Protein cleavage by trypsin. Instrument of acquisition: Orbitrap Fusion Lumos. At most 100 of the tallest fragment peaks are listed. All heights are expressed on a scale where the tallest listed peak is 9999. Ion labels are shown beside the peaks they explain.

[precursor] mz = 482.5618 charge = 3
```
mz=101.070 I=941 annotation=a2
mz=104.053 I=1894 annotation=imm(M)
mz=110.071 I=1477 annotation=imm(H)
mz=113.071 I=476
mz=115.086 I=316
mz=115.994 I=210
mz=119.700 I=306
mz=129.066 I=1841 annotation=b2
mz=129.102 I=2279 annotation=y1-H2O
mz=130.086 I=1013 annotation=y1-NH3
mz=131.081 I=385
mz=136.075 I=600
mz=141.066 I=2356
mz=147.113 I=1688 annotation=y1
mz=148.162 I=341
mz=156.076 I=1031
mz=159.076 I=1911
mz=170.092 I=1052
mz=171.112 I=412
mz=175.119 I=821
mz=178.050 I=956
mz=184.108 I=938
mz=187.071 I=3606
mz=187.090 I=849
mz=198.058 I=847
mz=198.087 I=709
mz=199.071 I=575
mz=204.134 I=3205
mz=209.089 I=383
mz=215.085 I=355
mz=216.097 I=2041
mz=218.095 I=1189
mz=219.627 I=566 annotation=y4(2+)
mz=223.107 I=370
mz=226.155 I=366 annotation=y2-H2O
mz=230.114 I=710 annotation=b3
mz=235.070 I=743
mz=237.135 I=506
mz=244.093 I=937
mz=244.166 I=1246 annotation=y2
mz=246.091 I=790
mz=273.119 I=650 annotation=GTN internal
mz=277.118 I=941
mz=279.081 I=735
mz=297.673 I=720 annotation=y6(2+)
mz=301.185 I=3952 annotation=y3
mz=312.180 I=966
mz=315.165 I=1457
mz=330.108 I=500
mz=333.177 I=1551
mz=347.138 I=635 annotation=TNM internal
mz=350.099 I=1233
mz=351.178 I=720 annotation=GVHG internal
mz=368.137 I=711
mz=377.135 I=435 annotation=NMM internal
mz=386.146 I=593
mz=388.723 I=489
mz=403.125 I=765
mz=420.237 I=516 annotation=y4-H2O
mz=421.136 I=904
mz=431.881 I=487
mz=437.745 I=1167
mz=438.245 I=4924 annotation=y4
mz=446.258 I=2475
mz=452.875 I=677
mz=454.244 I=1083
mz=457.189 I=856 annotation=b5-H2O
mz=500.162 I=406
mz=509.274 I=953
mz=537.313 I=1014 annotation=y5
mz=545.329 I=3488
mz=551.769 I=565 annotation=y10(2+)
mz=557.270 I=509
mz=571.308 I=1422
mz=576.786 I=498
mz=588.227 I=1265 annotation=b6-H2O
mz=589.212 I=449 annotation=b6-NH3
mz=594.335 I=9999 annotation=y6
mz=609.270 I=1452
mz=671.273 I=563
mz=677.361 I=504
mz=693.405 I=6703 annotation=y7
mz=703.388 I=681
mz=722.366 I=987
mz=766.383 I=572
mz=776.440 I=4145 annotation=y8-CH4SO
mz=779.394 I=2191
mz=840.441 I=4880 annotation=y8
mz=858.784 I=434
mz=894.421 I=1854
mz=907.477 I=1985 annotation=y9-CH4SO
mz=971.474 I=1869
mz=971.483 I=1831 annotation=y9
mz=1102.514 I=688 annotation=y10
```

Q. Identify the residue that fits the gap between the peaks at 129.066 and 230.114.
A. They sit 101.048 apart, and that matches threonine (T) (residue mass 101.048).

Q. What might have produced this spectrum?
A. AGTNMMM[Oxidation]VGVHGPK [high]

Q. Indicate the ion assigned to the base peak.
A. It is y6 at m/z 594.335: the last 6 residues (GVHGPK), charge 1+.